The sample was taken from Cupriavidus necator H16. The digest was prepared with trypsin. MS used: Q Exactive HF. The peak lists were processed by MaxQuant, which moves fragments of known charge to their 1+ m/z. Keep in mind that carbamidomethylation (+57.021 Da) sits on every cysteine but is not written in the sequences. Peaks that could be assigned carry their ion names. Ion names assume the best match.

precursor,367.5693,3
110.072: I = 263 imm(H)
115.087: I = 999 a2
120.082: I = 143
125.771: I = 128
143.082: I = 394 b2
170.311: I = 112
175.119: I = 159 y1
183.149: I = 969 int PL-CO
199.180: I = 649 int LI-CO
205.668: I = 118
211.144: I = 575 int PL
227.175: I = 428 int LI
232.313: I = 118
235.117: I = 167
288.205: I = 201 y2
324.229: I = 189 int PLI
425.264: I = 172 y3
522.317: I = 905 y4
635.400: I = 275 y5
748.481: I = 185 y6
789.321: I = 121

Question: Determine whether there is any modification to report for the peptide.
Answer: No modification to report.

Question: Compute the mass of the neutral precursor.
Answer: Computed: 1099.686 Da. Method: (m/z − 1.00728) × 3.

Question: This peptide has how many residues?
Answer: 10 residues.

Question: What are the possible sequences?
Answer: AAPLILPHLR
Conf.: confident, 99%
Other candidates: none

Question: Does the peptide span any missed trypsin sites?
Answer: The peptide contains none.

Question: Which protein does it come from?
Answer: DNA ligase (ATP) (ligD, Q0JYP0), residues 646 to 655.

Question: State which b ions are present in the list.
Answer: b2.

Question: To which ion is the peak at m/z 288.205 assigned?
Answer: m/z 288.205 corresponds to y2, i.e. the last 2 residues (LR), charge 1+.